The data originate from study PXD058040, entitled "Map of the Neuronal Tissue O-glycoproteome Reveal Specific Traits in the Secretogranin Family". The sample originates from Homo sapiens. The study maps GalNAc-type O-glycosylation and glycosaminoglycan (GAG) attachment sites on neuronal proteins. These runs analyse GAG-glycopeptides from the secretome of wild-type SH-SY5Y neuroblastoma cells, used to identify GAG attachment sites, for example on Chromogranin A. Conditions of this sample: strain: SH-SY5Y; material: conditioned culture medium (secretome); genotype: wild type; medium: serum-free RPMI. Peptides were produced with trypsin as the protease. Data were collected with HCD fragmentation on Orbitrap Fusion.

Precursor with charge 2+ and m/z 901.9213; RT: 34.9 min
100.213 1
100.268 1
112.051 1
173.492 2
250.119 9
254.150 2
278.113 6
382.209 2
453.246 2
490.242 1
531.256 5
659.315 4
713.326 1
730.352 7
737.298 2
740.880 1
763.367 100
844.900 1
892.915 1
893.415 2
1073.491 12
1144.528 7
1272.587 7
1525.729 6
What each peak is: 250.119 (a(2)), 254.150 (int PGV), 278.113 (b(2)), 382.209 (int PGVQ), 453.246 (int PGVQA), 490.242 (y(3)), 531.256 (b(5)), 659.315 (b(6)), 713.326 (b(7)-NH3), 730.352 (b(7)), 763.367 (y(13)++), 844.900 (y(14)++), 892.915 (precursor-H2O++), 893.415 (precursor-NH3++), 1073.491 (y(8)), 1144.528 (y(9)), 1272.587 (y(10)), 1525.729 (y(13))
What it could be:
1) (+57.02)-GYPGVQAPEDLEWER [0.40]
Measured neutral mass: 1801.828 Da